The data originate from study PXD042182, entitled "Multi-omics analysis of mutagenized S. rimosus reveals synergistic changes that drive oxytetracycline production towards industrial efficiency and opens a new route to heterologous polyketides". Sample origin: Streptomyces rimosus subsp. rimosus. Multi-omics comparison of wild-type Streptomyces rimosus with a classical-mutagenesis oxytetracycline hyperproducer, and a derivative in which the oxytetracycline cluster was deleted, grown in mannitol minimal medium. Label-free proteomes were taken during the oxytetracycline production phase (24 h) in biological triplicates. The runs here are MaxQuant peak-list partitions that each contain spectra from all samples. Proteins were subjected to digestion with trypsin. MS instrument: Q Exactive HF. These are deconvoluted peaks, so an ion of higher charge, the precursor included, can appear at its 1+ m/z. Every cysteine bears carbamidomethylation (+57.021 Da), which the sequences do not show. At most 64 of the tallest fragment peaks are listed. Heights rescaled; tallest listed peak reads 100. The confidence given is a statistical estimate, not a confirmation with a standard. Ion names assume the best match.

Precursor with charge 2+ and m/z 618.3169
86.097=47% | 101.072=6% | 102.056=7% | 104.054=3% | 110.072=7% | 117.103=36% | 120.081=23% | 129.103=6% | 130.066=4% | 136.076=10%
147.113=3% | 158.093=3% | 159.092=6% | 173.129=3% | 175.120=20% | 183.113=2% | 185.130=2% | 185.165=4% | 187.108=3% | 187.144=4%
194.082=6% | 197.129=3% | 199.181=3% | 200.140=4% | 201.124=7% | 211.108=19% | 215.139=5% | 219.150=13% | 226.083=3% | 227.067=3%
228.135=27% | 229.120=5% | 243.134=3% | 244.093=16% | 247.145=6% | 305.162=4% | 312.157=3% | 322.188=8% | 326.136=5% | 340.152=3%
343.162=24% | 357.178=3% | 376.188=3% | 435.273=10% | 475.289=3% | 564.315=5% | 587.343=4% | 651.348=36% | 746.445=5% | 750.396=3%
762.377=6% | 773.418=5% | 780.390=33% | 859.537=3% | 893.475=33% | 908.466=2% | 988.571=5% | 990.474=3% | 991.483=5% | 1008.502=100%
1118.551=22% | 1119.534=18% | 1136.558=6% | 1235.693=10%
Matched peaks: y(1) (175.12), y(2) (322.19), y(3) (435.27), y(4) (564.32), y(5) (651.35), y(6) (780.39), y(7) (893.48), y(8) (1008.50), y(9) (1136.56), b(2) (228.14), b(3) (343.16), y(1)-NH3 (158.09), y(2)-NH3 (305.16), y(6)-H2O (762.38), y(8)-NH3 (991.48), y(9)-H2O (1118.55), y(9)-NH3 (1119.53), b(2)-NH3 (211.11), b(3)-NH3 (326.14), a(2) (200.14), int(DL-CO) (201.12), int(LE-CO) (215.14), int(DL) (229.12), int(LE) (243.13), int(QD) (244.09), int(QDL) (357.18), imm. L/I (86.10), imm. Q (101.07), imm. E (102.06), imm. F (120.08)
ID: VQDLESELFR
Confidence: 0.99
Formula: C54H86N14O19; Theoretical neutral mass: 1234.6194 Da; Precursor error: -0.1 ppm; Intensity explained: 74%; Cleavages seen: 9 of 9; From protein: Uncharacterized protein (SRIMR7_11225, A0ABY3YYE5); Location: 27-36; Taxon: Streptomyces rimosus; Measured neutral mass: 1234.619 Da